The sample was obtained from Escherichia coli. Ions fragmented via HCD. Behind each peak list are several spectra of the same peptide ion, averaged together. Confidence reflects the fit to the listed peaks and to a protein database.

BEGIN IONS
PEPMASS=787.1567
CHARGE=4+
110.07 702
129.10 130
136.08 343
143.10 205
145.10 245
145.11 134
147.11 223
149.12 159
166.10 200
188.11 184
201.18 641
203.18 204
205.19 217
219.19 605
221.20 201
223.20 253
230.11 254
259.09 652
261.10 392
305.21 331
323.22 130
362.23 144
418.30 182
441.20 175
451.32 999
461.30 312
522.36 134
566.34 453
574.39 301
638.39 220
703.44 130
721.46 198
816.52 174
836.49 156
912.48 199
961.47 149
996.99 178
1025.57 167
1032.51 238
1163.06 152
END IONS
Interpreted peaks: y1+ +K[iTRAQ8plex] = 451.32; y2+ +D = 566.34; b1+ +[iTRAQ8plex]-G = 362.23; b2+ +V = 461.30; b3+ +L = 574.39; b4+ +F = 721.46; b5+ +N[Deamidated] = 836.49; b15++ = 961.47; b16++ +A = 996.99; b17++ +A = 1032.51; b19++ +FN = 1163.06; b4-H2O+ = 703.44; immonium H = 110.07; cleaved tag = 305.21
Top candidate: [iTRAQ8plex]-GVLFN[Deamidated]SGEFNGLDHEAAFNAIADK[iTRAQ8plex] [0.65]; alternatively [iTRAQ8plex]-GVLFNSGEFN[Deamidated]GLDHEAAFNAIADK[iTRAQ8plex] [0.25]
The site of the modification is ambiguous.